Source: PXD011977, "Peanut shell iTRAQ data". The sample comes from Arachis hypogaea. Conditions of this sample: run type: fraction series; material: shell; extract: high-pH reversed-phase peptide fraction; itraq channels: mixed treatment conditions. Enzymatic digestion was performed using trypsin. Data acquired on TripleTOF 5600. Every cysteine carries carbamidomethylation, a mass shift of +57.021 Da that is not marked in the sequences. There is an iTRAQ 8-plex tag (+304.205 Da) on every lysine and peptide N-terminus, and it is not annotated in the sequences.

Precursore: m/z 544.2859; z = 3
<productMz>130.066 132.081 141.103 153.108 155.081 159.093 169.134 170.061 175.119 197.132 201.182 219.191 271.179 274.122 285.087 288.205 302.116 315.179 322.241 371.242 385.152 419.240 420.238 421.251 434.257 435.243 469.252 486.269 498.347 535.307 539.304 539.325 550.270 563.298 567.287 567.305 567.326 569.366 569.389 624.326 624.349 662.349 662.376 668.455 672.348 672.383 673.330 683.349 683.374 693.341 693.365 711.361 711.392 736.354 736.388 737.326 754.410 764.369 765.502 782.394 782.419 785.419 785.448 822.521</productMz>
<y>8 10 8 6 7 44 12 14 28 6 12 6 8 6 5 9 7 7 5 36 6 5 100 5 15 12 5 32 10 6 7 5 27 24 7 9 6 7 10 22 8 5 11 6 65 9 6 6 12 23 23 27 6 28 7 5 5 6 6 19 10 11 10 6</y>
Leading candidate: DFGSALWDM[Oxidation]IR
Posterior probability: 90%
Alternatives: none close
Mods: oxidation on M9 | Error: +14.1 ppm | Matched intensity: 57% | Observed mass: 1629.836 Da
Peak assignments: 159.09 is immonium W | 175.12 is y1 | 271.18 is y2-NH3 | 288.21 is y2 | 302.12 is int WD | 371.24 is y3-CH4SO | 420.24 is b1 | 435.24 is y3 | 486.27 is y4-CH4SO | 539.30 is a2 | 550.27 is y4 | 567.31 is b2 | 624.33 is b3 | 672.35 is y5-CH4SO | 693.34 is b4-H2O | 711.36 is b4 | 736.35 is y5 | 782.39 is b5